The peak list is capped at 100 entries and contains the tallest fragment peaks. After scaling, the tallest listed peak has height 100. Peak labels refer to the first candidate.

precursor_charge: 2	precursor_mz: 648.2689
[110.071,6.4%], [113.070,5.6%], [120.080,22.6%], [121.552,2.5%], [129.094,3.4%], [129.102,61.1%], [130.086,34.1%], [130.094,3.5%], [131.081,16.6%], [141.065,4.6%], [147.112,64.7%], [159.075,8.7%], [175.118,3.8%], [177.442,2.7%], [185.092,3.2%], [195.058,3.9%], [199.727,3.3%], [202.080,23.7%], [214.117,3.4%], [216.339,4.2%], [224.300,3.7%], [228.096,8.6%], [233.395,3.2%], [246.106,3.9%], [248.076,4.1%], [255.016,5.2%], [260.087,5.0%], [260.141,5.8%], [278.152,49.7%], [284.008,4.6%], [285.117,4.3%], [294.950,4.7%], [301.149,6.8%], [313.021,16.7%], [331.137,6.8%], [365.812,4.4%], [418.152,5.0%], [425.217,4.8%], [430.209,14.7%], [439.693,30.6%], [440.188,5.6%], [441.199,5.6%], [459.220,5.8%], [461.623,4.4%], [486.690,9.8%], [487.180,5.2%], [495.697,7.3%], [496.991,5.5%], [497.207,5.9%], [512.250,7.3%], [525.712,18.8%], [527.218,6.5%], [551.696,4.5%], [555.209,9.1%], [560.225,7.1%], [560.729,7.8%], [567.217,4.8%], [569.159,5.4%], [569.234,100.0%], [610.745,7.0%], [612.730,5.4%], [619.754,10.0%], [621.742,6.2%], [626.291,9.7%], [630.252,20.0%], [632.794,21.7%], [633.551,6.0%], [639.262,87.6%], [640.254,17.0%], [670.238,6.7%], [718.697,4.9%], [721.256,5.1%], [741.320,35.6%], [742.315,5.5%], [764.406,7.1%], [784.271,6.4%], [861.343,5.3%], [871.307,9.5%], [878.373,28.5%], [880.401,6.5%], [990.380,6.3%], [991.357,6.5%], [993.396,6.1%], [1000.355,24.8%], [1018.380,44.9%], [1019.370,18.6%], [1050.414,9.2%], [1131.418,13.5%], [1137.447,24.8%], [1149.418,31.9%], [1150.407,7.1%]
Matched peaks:
- 147.112: y1+
- 278.152: y2+
- 425.217: y3+
- 512.250: y4+
- 626.291: y5+
- 741.320: y6+
- 878.373: y7+
- 439.693: y7++
- 993.396: y8+
- 497.207: y8++
- 1050.414: y9+
- 525.712: y9++
- 1137.447: y10+
- 569.234: y10++
- 619.754: y11++
- 159.075: b2+
- 246.106: b3+
- 418.152: b5+
- 555.209: b6+
- 670.238: b7+
- 784.271: b8+
- 871.307: b9+
- 1018.380: b10+
- 1149.418: b11+
- 129.102: y1-H2O+
- 130.086: y1-NH3+
- 260.141: y2-H2O+
- 861.343: y7-NH3+
- 560.225: y10-H2O++
- 560.729: y10-NH3++
- 610.745: y11-H2O++
- 141.065: b2-H2O+
- 228.096: b3-H2O+
- 285.117: b4-H2O+
- 1000.355: b10-H2O+
- 1131.418: b11-H2O+
- 131.081: a2+
- 527.218: a6+
- 990.380: a10+
- 639.262: p-H2O++
- 202.080: internal NS
- 260.087: internal SGD
- 110.071: imm(H)
- 120.080: imm(F)
Matches: {"GTSGDHDNSFMK": "99%"}
Calculated mass: 1294.5248 Da; Mass error: -1.2 ppm; Matched intensity: 74%; Bond coverage: 11 of 11; Observed mass: 1294.523 Da; Residues whose order the peaks leave open: none

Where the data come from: Derived from Homo sapiens. Fragmentation | HCD.